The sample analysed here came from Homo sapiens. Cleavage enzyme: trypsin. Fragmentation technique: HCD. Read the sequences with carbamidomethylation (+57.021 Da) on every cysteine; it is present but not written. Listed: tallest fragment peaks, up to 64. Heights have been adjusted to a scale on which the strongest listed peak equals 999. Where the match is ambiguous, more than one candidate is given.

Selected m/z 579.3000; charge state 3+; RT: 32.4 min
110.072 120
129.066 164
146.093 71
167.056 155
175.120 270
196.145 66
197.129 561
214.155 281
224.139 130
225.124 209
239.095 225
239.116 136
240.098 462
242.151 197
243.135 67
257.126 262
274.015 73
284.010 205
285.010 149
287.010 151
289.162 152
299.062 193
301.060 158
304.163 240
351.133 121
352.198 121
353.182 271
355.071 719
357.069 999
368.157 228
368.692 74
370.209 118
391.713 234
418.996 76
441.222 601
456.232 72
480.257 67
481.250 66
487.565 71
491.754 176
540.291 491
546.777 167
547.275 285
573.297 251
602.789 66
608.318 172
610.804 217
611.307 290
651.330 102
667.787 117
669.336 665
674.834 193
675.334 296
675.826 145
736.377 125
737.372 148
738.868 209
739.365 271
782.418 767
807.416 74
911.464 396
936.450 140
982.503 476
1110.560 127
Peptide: QLQQQQAELEVHQ(deam)R
P(correct): 0.99
Precursor mass error: +7.6 ppm
Share of listed intensity explained: 61%
Bond coverage: 11 of 13
From protein: Aryl hydrocarbon receptor nuclear translocator 2 (ARNT2, Q9HBZ2)
Residues: 440-453
Neutral mass: 1734.878 Da
Order not fixed by the main ion series: Q1-L2
Fragment matches: 110.072 [Imm-H] | 175.120 [y1] | 214.155 [a2] | 224.139 [b2-H2O] | 225.124 [b2-NH3] | 242.151 [b2] | 243.135 [internal-EL] | 257.126 [internal-QQ] | 304.163 [y2] | 352.198 [b3-H2O] | 353.182 [b3-NH3] | 370.209 [b3] | 391.713 [y6^2] | 441.222 [y3] | 456.232 [y7^2] | 480.257 [b4-H2O] | 491.754 [y8^2] | 540.291 [y4] | 546.777 [y9-H2O^2] | 547.275 [y9-NH3^2] | 573.297 [p-H2O^3] | 608.318 [b5-H2O] | 610.804 [y10-H2O^2] | 611.307 [y10-H2O^2 isotope] | 651.330 [y5-H2O] | 669.336 [y5] | 674.834 [y11-H2O^2] | 675.334 [y11-NH3^2] | 736.377 [b6-H2O] | 738.868 [y12-H2O^2] | 739.365 [y12-NH3^2] | 782.418 [y6] | 807.416 [b7-H2O] | 911.464 [y7] | 936.450 [b8-H2O] | 982.503 [y8] | 1110.560 [y9]